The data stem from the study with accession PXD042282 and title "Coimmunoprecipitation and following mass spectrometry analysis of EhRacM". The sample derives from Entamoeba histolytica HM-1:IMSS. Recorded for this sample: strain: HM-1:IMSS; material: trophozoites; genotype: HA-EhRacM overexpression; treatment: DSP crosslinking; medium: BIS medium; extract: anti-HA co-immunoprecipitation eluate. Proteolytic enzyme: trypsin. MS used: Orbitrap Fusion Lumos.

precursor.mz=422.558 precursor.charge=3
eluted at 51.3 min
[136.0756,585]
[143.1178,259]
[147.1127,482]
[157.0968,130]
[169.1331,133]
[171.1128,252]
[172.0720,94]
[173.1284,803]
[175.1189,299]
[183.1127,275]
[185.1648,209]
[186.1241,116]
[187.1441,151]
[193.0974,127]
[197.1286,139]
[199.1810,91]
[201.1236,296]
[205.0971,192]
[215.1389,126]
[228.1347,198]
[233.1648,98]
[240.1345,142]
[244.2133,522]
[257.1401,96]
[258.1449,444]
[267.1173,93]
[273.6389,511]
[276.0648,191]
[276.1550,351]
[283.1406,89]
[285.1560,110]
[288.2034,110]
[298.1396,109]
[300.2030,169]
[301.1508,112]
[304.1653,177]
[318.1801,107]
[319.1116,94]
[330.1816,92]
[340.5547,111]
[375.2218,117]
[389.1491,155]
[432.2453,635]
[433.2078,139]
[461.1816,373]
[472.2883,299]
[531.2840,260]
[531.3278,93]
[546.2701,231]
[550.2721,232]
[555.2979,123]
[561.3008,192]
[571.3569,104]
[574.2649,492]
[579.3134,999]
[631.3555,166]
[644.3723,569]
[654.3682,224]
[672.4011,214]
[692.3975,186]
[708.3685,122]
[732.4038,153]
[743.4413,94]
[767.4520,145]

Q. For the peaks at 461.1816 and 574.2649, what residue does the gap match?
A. Gap of 113.0833 observed, consistent with residue mass 113.0841 for leucine or isoleucine (L/I).

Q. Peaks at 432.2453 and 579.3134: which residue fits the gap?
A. The separation is 147.0681, consistent with phenylalanine (F) at residue mass 147.0684.

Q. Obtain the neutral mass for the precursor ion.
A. That works out to 1264.652 Da: (m/z − 1.00728) × 3.

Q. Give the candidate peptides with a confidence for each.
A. GKDC(+57.02)IIFGVEK (prob. 99%)

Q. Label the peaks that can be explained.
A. 147.11 y1 +K; 276.16 y2 +E; 375.22 y3 +V; 432.25 y4 +G; 579.31 y5 +F; 692.40 y6 +I; 186.12 b2 +GK; 301.15 b3 +D; 461.18 b4 +C(+57.02); 574.26 b5 +I; 258.14 y2-H2O; 561.30 y5-H2O; 283.14 b3-H2O; 546.27 a5; 304.17 int. FGV; 318.18 int. IFG; 389.15 int. DC(+57.02)I; 433.21 int. FGVE

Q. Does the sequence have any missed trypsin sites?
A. Number missed: 1, directly after K2.

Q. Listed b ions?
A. b2, b3, b4 and b5.